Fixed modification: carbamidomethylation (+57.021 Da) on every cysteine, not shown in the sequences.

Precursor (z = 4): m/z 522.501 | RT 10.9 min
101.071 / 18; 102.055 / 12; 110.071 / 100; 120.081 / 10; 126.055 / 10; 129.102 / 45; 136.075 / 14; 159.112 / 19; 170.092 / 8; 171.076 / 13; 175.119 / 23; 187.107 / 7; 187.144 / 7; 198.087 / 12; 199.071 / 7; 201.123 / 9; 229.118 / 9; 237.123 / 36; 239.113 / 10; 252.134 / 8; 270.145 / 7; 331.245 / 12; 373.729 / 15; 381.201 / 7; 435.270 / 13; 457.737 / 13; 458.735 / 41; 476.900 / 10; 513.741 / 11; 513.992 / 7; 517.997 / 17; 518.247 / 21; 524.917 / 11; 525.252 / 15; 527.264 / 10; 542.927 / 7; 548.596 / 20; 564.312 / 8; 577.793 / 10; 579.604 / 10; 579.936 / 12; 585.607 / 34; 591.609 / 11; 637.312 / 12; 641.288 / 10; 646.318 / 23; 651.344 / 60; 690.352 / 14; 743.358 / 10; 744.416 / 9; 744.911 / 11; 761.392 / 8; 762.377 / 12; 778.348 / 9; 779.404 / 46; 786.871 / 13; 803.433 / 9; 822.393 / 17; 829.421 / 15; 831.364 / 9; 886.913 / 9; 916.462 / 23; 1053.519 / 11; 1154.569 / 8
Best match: QSVEASGHHTHHQSEFLR - 99%
Modifications: none
Calculated mass: 2085.9729 Da
Matched intensity: 68%
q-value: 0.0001
Fragment assignments: 175.119 y1, 435.270 y3, 564.312 y4, 651.344 y5, 779.404 y6, 916.462 y7, 458.735 y7 2+, 1053.519 y8, 527.264 y8 2+, 1154.569 y9, 577.793 y9 2+, 646.318 y10 2+, 476.900 y11 3+, 743.358 y12 2+, 786.871 y13 2+, 524.917 y13 3+, 822.393 y14 2+, 548.596 y14 3+, 886.913 y15 2+, 591.609 y15 3+, 761.392 y6-H2O, 762.377 y6-NH3, 381.201 y6-H2O 2+, 637.312 y10-H2O 2+, 198.087 b2-H2O, 199.071 b2-NH3, 641.288 b7-H2O, 778.348 b8-H2O, 101.071 a1, 517.997 precursor-H2O 4+, 518.247 precursor-NH3 4+, 159.112 int(SV-CO), 187.107 int(SV), 201.123 int(VE-CO), 229.118 int(VE), 239.113 int(HT), 102.055 imm E, 110.071 imm H, 120.081 imm F, 525.252 y13 3+ isotope

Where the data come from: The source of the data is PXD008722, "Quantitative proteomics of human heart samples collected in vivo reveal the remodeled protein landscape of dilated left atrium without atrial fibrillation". The sample originates from Homo sapiens. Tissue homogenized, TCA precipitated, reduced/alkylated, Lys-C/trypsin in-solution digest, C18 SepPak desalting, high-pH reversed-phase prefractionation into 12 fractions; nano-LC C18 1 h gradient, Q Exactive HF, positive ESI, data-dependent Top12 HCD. The sample: material: right atrium biopsy; clinical group: mitral valve regurgitation; fraction: 12. Digestion was done with trypsin. Fragmentation | HCD.